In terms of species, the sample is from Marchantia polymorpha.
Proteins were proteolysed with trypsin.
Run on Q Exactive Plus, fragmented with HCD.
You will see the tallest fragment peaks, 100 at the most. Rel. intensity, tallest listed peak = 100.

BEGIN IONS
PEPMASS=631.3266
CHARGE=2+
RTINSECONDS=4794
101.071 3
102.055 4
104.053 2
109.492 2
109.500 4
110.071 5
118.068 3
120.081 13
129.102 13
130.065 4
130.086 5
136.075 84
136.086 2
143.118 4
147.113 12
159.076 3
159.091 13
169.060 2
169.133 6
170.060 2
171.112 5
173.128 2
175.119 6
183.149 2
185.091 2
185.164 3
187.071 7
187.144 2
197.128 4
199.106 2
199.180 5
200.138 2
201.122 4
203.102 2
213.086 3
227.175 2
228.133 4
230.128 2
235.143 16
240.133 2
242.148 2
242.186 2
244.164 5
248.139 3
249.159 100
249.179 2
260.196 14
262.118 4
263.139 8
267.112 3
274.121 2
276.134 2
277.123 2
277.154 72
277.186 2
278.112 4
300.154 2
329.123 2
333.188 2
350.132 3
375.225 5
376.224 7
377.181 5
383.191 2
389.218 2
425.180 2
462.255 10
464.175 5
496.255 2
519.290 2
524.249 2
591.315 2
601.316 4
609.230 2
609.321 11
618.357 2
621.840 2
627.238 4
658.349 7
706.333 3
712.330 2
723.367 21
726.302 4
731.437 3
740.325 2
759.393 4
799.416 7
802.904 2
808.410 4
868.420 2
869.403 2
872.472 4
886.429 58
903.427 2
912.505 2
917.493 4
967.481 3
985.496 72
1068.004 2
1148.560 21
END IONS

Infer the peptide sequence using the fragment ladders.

The 2+ precursor at m/z 631.3266 corresponds to a neutral mass of 1260.639 Da.

y ladder, starting at 19.018 for water plus a proton, read from the C-terminus:
y1 147.113: +128.095 = K
y2 260.196: +113.083 = L/I
y3 375.225: +115.029 = D
y4 462.255: +87.030 = S
y5 609.321: +147.066 = F
y6 723.367: +114.046 = N
y7 886.429: +163.062 = Y
y8 985.496: +99.067 = V
y9 1148.560: +163.064 = Y
Gap between the last y ion and the whole peptide (MH+): 113.09 = L/I

b ladder, read from the N-terminal end, beginning with a proton (1.007):
b2 277.154: +276.147 = a gap, perhaps L/I + Y
b3 376.224: +99.070 = V

The sequence assigned to this spectrum is IYVYNFSDLK, and its computed mass is 1260.639 Da. Caveat: nothing in these steps tells L from I.

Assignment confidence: firm
Peaks accounted for:
imm(F)	120.081
y1-18	129.102
y1-17	130.086
imm(Y)	136.075
y1	147.113
internal-YV-28	235.143
y2-18	242.186
a2	249.159
y2	260.196
internal-NF	262.118
internal-YV	263.139
b2	277.154
internal-YN	278.112
internal-FSD	350.132
y3	375.225
b3	376.224
internal-VYN	377.181
internal-YNF	425.180
y4	462.255
internal-NFSD	464.175
internal-VYNF	524.249
y5-18	591.315
y5	609.321
y6-17	706.333
y6	723.367
y7-18	868.420
y7	886.429
y8-18	967.481
y8	985.496
y9	1148.560